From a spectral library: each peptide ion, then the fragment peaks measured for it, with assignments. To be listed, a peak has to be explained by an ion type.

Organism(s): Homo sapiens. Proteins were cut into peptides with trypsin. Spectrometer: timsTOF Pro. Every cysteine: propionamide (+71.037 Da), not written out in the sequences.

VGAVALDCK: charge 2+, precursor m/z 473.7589
	228.135 = 16 <b3>
	304.136 = 7 <y2-NH3>
	321.162 = 65 <y2>
	436.187 = 67 <y3>
	531.262 = 7 <y4-H2O>
	549.273 = 40 <y4>
	620.308 = 100 <y5>
	719.380 = 30 <y6>
	790.403 = 9 <y7>
	791.412 = 9 <y7 isotope>
	847.434 = 85 <y8>
How sure: confident

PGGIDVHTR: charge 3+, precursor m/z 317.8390
	207.120 = 4 <y3++>
	237.137 = 2 <int(VH)>
	239.116 = 3 <int(HT)>
	276.170 = 7 <y2>
	286.140 = 3 <int(GID)>
	314.163 = 6 <y5++>
	343.164 = 10 <int(GGID)>
	352.163 = 17 <int(DVH)>
	390.219 = 3 <y7-H2O++>
	395.218 = 7 <y3-H2O>
	396.201 = 22 <y3-NH3>
	413.228 = 46 <y3>
	440.217 = 16 <b5>
	495.275 = 11 <y4-NH3>
	512.296 = 41 <y4>
	609.314 = 9 <y5-H2O>
	610.293 = 11 <y5-NH3>
	627.322 = 100 <y5>
	740.404 = 6 <y6>
	797.433 = 2 <y7>
How sure: confident

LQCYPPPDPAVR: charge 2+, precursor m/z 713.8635
	242.152 = 5 <b2>
	310.122 = 4 <int(CY-CO)>
	327.686 = 1 <y6++>
	338.118 = 1 <int(CY)>
	376.212 = 4 <y7++>
	388.205 = 3 <a3>
	399.171 = 2 <b3-NH3>
	407.193 = 4 <int(PPPD)>
	416.196 = 21 <b3>
	424.737 = 15 <y8++>
	435.172 = 2 <int(CYP)>
	442.280 = 30 <y4>
	466.177 = 1 <int(QCY)>
	551.268 = 5 <a4>
	575.287 = 1 <int(PPPDPA)>
	579.259 = 4 <b4>
	593.299 = 1 <y10++>
	648.320 = 2 <y11-H2O++>
	654.359 = 7 <y6>
	657.325 = 1 <y11++>
	659.291 = 1 <b5-NH3>
	751.410 = 30 <y7>
	831.438 = 5 <y8-NH3>
	848.462 = 100 <y8>
	1011.521 = 11 <y9>
	1185.568 = 13 <y10>
How sure: confident